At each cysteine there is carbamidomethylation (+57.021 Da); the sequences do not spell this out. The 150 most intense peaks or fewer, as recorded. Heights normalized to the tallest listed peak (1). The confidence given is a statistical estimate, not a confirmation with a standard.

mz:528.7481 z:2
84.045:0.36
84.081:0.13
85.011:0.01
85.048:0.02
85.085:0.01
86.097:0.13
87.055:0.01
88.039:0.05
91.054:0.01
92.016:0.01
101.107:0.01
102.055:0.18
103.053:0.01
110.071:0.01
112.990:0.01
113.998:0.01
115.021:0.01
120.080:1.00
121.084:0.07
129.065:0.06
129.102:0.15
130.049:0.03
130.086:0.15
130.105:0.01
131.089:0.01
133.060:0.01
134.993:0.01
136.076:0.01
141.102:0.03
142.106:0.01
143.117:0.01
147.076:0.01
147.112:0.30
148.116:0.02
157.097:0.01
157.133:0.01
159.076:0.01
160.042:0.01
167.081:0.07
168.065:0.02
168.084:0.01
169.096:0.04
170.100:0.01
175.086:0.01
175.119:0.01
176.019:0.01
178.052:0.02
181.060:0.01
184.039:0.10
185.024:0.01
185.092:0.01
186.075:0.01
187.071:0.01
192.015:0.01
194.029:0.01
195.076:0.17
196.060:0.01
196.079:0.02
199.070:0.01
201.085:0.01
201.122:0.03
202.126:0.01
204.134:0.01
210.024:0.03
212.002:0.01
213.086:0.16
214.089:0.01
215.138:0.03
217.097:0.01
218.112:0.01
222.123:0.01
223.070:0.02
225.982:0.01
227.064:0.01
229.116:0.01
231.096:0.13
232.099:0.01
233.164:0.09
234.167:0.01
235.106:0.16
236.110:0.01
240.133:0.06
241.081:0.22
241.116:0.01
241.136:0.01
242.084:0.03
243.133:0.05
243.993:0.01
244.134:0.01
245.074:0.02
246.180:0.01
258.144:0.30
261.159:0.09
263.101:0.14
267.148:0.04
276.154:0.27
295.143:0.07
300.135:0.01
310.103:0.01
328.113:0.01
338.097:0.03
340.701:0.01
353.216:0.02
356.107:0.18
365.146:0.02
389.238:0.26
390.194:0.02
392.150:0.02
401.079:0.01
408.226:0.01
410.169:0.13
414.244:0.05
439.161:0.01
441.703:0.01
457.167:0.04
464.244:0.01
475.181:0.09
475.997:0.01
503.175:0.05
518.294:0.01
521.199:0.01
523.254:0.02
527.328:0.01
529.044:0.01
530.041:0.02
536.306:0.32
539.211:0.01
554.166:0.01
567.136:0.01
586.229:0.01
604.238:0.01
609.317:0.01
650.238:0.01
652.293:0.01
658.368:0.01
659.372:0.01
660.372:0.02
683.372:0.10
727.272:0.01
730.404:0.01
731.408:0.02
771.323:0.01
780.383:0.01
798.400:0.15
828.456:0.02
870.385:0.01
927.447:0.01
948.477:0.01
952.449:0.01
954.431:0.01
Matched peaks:
  120.080 immonium F
  84.045 immonium E-H2O
  536.306 y4
  258.144 y2-H2O
  147.112 y1
  276.154 y2
  389.238 y3
  241.081 b2-H2O
  356.107 b3-H2O
  102.055 a1
  235.106 DF-CO internal
  129.102 y1-H2O
  798.400 y6
  130.086 y1-NH3
  263.101 DF internal
  410.169 DFF internal
  231.096 a2
  86.097 immonium L/I
  84.081 immonium K-NH3
  683.372 y5
  261.159 FL internal
  233.164 FL-CO internal
  121.084 immonium F isotope
  295.143 FF internal
  503.175 b4-H2O
  243.133 LE internal
  88.039 immonium D
  267.148 FF-CO internal
  215.138 LE-CO internal
  242.084 b2-H2O isotope
  523.254 DFFL internal
  245.074 ED internal
  85.048 immonium E-H2O isotope
  148.116 y1 isotope
  232.099 a2 isotope
  518.294 y4-H2O
  236.110 DF-CO internal isotope
  408.226 FFL internal
  780.383 y6-H2O
  131.089 y1-NH3 isotope
  101.107 immonium K
  130.105 y1-H2O isotope
  244.134 LE internal isotope
  234.167 FL-CO internal isotope
  927.447 y7
  227.064 ED-H2O internal
  539.211 EDFF internal
  650.238 b5-H2O
  85.085 immonium K-NH3 isotope
Rank 1: EEDFFLEK (secure, 99%)
Chemical formula: C49H69N9O17
Theoretical neutral mass: 1055.4811 Da
Backbone bonds with an ion: 7 of 7
Protein's organism: Homo sapiens
Observed mass: 1055.482 Da
Residues whose order the peaks leave open: none

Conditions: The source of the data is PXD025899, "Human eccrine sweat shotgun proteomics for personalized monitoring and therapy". Sample origin: Homo sapiens. Conditions of this sample: material: eccrine sweat; clinical group: healthy. The protein sample was treated with trypsin for digestion. The instrument in this experiment was Q Exactive Plus. Processing: isotope clusters collapsed and converted to charge 1; other peaks left as measured.